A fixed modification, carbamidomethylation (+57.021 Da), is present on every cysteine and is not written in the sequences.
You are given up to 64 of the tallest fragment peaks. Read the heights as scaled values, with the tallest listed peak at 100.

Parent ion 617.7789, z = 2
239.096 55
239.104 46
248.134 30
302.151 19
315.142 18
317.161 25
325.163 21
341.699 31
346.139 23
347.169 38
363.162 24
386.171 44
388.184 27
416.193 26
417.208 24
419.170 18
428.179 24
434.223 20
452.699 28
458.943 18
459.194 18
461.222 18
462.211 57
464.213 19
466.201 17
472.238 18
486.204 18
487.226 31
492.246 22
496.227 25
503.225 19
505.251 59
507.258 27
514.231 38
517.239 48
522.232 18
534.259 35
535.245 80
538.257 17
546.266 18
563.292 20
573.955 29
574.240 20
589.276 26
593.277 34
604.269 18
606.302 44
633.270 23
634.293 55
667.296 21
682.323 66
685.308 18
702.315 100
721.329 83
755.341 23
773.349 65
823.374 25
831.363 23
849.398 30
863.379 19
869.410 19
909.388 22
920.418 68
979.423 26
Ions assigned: 239.104 is y2, 315.142 is b3, 386.171 is y3, 388.184 is int. ATSQ, 434.223 is a4, 462.211 is b4, 464.213 is int. TSQF, 514.231 is y4, 606.302 is a6, 634.293 is b6, 702.315 is y6, 721.329 is b7, 755.341 is y7-H2O, 773.349 is y7, 831.363 is b8-H2O, 849.398 is b8, 920.418 is y8, 979.423 is b9-NH3
Leading candidate: GAWFATSQFGY, very strong
Modifications: none | Elemental formula: C60H75N13O16 | Precursor error: -1.8 ppm | Share of listed intensity explained: 39% | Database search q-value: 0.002 | Neutral mass: 1233.543 Da | Order not shown by the fragments: G1-W3, G10-Y11

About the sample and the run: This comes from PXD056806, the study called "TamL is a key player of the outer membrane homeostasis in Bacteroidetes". The sample was prepared from Flavobacterium johnsoniae. Sample details: medium: CYE medium. Protein cleavage by trypsin. Acquisition was done on timsTOF Pro.